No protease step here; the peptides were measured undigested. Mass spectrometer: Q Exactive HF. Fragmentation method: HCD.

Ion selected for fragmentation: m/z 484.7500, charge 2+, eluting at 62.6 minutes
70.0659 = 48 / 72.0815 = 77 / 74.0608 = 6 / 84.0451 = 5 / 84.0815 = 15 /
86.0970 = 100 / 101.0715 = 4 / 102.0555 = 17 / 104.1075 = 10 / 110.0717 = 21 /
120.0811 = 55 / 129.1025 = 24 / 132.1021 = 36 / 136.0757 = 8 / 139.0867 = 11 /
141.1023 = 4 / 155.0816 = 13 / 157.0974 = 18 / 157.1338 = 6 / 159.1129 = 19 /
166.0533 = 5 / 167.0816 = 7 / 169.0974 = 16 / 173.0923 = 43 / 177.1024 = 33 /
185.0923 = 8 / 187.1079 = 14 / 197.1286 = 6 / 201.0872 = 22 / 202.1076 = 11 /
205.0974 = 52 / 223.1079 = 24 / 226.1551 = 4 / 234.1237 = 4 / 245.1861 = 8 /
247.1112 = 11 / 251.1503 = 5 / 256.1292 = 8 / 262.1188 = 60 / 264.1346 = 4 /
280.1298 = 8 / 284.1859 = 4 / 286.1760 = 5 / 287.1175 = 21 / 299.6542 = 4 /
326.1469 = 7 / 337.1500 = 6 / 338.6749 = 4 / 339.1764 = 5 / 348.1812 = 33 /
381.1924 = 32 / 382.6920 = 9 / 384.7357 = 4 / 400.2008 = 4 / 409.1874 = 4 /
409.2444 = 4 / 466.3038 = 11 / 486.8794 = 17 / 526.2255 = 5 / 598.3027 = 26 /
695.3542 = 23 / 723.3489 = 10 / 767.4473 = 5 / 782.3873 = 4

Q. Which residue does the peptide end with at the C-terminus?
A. Methionine (M).

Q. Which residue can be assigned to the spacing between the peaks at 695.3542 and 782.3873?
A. Taking the difference yields 87.0331, in agreement with serine (S), residue mass 87.0320.

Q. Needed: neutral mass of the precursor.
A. (m/z − 1.00728) × 2 = 967.485 Da.

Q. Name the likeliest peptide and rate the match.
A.
1. VSSPPTLHM | highly likely, 95%

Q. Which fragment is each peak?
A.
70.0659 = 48 imm(P) / 72.0815 = 77 imm(V) / 74.0608 = 6 imm(T) / 84.0451 = 5 ? / 84.0815 = 15 ? /
86.0970 = 100 imm(L/I) / 101.0715 = 4 ? / 102.0555 = 17 ? / 104.1075 = 10 ? / 110.0717 = 21 imm(H) /
120.0811 = 55 ? / 129.1025 = 24 ? / 132.1021 = 36 ? / 136.0757 = 8 ? / 139.0867 = 11 ? /
141.1023 = 4 ? / 155.0816 = 13 ? / 157.0974 = 18 ? / 157.1338 = 6 ? / 159.1129 = 19 a2 /
166.0533 = 5 ? / 167.0816 = 7 ? / 169.0974 = 16 b2-18 / 173.0923 = 43 ? / 177.1024 = 33 ? /
185.0923 = 8 ? / 187.1079 = 14 b2 / 197.1286 = 6 ? / 201.0872 = 22 ? / 202.1076 = 11 ? /
205.0974 = 52 ? / 223.1079 = 24 ? / 226.1551 = 4 ? / 234.1237 = 4 ? / 245.1861 = 8 ? /
247.1112 = 11 ? / 251.1503 = 5 ? / 256.1292 = 8 b3-18 / 262.1188 = 60 ? / 264.1346 = 4 ? /
280.1298 = 8 ? / 284.1859 = 4 ? / 286.1760 = 5 ? / 287.1175 = 21 y2 / 299.6542 = 4 y5(2+) /
326.1469 = 7 ? / 337.1500 = 6 ? / 338.6749 = 4 ? / 339.1764 = 5 y6-18(2+) / 348.1812 = 33 y6(2+) /
381.1924 = 32 ? / 382.6920 = 9 y7-18(2+) / 384.7357 = 4 ? / 400.2008 = 4 y3 / 409.1874 = 4 ? /
409.2444 = 4 internal PPTL / 466.3038 = 11 ? / 486.8794 = 17 ? / 526.2255 = 5 ? / 598.3027 = 26 y5 /
695.3542 = 23 y6 / 723.3489 = 10 ? / 767.4473 = 5 ? / 782.3873 = 4 y7

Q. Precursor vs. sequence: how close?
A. Against the calculated m/z of 484.7471, the error is +5.9 ppm.

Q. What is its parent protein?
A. MAX gene-associated protein (MGA, Q8IWI9), residues 2961 to 2969.